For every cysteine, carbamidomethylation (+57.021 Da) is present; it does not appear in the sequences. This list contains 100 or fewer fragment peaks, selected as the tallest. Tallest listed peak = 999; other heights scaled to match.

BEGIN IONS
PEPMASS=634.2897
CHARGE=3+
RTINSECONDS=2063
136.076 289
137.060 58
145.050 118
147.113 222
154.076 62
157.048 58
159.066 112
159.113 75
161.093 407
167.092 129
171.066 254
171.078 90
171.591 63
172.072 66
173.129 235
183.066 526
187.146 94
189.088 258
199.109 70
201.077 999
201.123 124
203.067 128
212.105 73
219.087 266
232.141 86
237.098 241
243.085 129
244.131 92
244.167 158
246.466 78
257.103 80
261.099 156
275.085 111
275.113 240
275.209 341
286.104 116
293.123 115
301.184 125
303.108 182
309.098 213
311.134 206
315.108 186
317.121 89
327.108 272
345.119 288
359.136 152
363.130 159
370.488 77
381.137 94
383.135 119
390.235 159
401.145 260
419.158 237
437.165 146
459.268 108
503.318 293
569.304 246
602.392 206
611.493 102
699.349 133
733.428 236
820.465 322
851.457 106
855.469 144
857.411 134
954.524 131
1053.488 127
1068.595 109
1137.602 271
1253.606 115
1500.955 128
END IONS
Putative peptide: TSDSNGSDGPYSMVLDKK
Assignment confidence: 0.99
Alternatives: none
Modifications: none
Molecular formula: C78H125N21O32S
Monoisotopic mass: 1899.8520 Da
Intensity explained: 27%
Bond coverage: 9 of 17
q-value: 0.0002
Measured neutral mass: 1899.847 Da
Order not shown by the fragments: T1-S2, D3-D8, G9-Y11
Interpreted peaks:
imm. Y: 136.076
y_1: 147.113
a_2: 161.093
b_2-18: 171.078
b_2: 189.088
y_2: 275.209
b_3-18: 286.104
y_3: 390.235
y_4: 503.318
y_10^2: 569.304
y_5: 602.392
y_6: 733.428
y_7: 820.465
y_10: 1137.602

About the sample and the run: Sample details: organism: Arabidopsis thaliana; strain: Columbia; material: submerged culture medium; genotype: wild type; medium: B5 liquid medium with 1% sucrose; extract: Lys-C/trypsin digest. Protease used: trypsin. The instrument in this experiment was Q Exactive; ions were fragmented by HCD.